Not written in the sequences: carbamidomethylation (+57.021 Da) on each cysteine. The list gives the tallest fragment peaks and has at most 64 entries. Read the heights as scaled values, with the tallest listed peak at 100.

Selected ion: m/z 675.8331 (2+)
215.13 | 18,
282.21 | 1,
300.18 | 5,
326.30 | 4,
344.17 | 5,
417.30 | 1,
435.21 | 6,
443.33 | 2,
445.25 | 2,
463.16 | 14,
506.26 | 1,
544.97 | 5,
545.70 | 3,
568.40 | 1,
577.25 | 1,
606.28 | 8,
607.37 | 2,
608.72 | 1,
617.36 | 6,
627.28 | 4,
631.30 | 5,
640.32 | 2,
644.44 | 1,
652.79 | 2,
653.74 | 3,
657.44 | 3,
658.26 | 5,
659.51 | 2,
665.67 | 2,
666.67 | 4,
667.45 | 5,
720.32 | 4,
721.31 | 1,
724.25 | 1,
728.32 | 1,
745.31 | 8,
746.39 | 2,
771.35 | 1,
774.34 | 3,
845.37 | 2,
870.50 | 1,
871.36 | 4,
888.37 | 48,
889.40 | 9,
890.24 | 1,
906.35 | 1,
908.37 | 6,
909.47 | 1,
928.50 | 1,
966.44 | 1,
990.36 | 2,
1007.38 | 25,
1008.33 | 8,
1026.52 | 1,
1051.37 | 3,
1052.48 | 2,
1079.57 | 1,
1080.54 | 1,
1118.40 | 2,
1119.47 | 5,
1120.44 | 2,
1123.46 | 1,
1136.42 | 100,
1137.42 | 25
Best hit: EGLYPANYVEPV (confidence 99%)
Modifications: none; Monoisotopic mass: 1349.6503 Da; Mass error: +1.0 ppm; Share of listed intensity explained: 81%; Order taken from the database: E1-L3, P5-A6, P11-V12
What each peak is:
215.13 | 18 [y2],
282.21 | 1 [?],
300.18 | 5 [b3],
326.30 | 4 [?],
344.17 | 5 [y3],
417.30 | 1 [?],
435.21 | 6 [a4],
443.33 | 2 [y4],
445.25 | 2 [b4-H2O],
463.16 | 14 [b4],
506.26 | 1 [?],
544.97 | 5 [?],
545.70 | 3 [?],
568.40 | 1 [?],
577.25 | 1 [?],
606.28 | 8 [y5],
607.37 | 2 [y5 iso1],
608.72 | 1 [?],
617.36 | 6 [?],
627.28 | 4 [?],
631.30 | 5 [b6],
640.32 | 2 [?],
644.44 | 1 [?],
652.79 | 2 [?],
653.74 | 3 [?],
657.44 | 3 [?],
658.26 | 5 [?],
659.51 | 2 [?],
665.67 | 2 [?],
666.67 | 4 [?],
667.45 | 5 [?],
720.32 | 4 [y6],
721.31 | 1 [y6 iso1],
724.25 | 1 [?],
728.32 | 1 [?],
745.31 | 8 [b7],
746.39 | 2 [b7 iso1],
771.35 | 1 [?],
774.34 | 3 [y7-NH3],
845.37 | 2 [?],
870.50 | 1 [?],
871.36 | 4 [y8-NH3],
888.37 | 48 [y8],
889.40 | 9 [y8 iso1],
890.24 | 1 [?],
906.35 | 1 [?],
908.37 | 6 [b8],
909.47 | 1 [b8 iso1],
928.50 | 1 [?],
966.44 | 1 [?],
990.36 | 2 [b9-NH3],
1007.38 | 25 [b9],
1008.33 | 8 [b9 iso1],
1026.52 | 1 [?],
1051.37 | 3 [y9],
1052.48 | 2 [y9 iso1],
1079.57 | 1 [?],
1080.54 | 1 [?],
1118.40 | 2 [?],
1119.47 | 5 [b10-NH3],
1120.44 | 2 [b10-NH3 iso1],
1123.46 | 1 [?],
1136.42 | 100 [b10],
1137.42 | 25 [b10 iso1]

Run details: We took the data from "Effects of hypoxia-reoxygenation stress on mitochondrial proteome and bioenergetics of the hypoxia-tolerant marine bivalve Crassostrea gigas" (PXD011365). Taxonomy: Magallana gigas. Conditions of this sample: material: gill mitochondria; extract: phosphoprotein-enriched mitochondrial proteins. Proteolysis: trypsin. Fragment tolerance: 0.5 m/z.